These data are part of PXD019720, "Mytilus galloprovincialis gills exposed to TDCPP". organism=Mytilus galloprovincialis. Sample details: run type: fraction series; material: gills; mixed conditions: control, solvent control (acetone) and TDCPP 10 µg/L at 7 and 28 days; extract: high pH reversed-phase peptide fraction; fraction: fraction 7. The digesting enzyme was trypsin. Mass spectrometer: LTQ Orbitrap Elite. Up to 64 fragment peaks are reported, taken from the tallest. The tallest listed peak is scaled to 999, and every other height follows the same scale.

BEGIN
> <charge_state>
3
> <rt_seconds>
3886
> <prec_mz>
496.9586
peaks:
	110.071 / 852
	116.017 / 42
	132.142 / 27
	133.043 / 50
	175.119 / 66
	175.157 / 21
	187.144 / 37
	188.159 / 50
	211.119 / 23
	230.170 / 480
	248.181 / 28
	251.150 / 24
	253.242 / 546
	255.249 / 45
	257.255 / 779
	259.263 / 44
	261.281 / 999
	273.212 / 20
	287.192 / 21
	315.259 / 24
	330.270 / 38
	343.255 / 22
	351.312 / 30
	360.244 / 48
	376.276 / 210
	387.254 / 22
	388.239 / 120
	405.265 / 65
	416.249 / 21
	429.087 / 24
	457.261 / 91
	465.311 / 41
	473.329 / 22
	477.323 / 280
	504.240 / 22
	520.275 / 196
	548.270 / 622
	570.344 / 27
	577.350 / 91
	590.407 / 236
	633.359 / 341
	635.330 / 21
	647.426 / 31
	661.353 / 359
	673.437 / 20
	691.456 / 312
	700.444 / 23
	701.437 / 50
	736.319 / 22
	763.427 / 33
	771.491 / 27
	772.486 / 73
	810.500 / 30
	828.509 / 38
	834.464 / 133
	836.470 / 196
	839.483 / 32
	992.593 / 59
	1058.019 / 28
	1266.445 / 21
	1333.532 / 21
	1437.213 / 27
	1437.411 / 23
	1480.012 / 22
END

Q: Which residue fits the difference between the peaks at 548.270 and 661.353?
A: Here the gap is 113.083, a match for leucine or isoleucine (L/I) with its residue mass of 113.084.

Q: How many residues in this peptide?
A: Peptide length = 9 residues.

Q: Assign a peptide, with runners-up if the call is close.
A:
1. (+229.16)-GTC(+57.02)IHTLTK(+229.16) (firm)

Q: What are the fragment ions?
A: 110.071 (immonium H), 133.043 (immonium C(cam)), 230.170 (tag ion), 251.150 (int(IH)), 287.192 (b1), 360.244 (a2), 376.276 (y1), 388.239 (b2), 477.323 (y2), 520.275 (a3), 548.270 (b3), 590.407 (y3), 633.359 (a4), 661.353 (b4), 691.456 (y4), 810.500 (y5-H2O), 828.509 (y5)

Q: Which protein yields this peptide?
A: Transducin (Beta)-like 1 (MGAL_10B007063, A0A8B6DZA9), residues 408 to 416.

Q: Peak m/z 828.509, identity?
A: m/z 828.509 represents y5, namely the last 5 residues (HTLTK), charge 1+.